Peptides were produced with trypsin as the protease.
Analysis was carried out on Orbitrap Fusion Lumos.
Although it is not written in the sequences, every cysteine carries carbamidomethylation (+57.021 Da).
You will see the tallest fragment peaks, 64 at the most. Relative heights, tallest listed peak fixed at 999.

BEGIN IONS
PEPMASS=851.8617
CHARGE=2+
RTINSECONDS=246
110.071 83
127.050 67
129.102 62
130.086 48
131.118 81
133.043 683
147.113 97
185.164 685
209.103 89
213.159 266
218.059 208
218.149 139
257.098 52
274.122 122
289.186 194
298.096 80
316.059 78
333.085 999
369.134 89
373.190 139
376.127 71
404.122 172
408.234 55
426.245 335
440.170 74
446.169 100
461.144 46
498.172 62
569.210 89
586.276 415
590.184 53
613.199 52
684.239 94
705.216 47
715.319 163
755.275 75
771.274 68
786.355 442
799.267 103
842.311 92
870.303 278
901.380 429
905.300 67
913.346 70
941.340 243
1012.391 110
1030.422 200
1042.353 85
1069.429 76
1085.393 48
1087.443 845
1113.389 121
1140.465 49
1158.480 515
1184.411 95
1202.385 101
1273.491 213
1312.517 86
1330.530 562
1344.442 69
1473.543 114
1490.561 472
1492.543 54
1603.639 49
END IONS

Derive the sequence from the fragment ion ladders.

Neutral mass 1701.709 Da (precursor m/z 851.8617, 2+).

The y series is read from the C-terminus and starts from water plus a proton (19.018):
y1 147.113: +128.095 = K
y2 218.149: +71.036 = A
y3 289.186: +71.037 = A
y4 426.245: +137.059 = H
y5 586.276: +160.031 = C(+57.02)
y6 715.319: +129.043 = E
y7 786.355: +71.036 = A
y8 901.380: +115.025 = D
y9 1030.422: +129.042 = E
y10 1087.443: +57.021 = G
y11 1158.480: +71.037 = A
y13 1330.530: +172.050 = possibly D + G (order not shown)
y14 1490.561: +160.031 = C(+57.02)
y15 1603.639: +113.078 = L/I
Whole peptide (MH+) minus the last y ion: 99.08 = V

Beginning at a proton (1.007), read the b ions from the N-terminus:
b2 213.159: +212.152 = possibly L/I + V (order not shown)
b3 373.190: +160.031 = C(+57.02)

Combined: VLC[172.050]AGEDAECHAAK. These steps give only the mass of each gap. I and L are not distinguished.

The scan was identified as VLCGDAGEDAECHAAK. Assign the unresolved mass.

172.050: GD, 172.048 by calculation
Peptide mass: 1701.709 Da (calculated).

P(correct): 0.99
Annotated peaks: 333.09: int CGD, 1087.44: y10, 185.16: a2, 133.04: immonium C(cam), 1330.53: y13, 1158.48: y11, 1490.56: y14, 786.36: y7, 901.38: y8, 586.28: y5, 426.25: y4, 213.16: b2, 218.06: int CG, 1030.42: y9, 289.19: y3, 404.12: int CGDA, 715.32: y6, 218.15: y2, 373.19: b3, 274.12: int LC, 1473.54: y14-NH3, 446.17: int LCGD, 147.11: y1, 209.10: int HA, 369.13: int CHA, 1312.52: y13-H2O, 110.07: immonium H, 298.10: int CH, 1069.43: y10-H2O, 440.17: int CHAA, 129.10: y1-H2O, 498.17: int AECH, 408.23: y4-H2O, 1603.64: y15, 1140.47: y11-H2O, 130.09: y1-NH3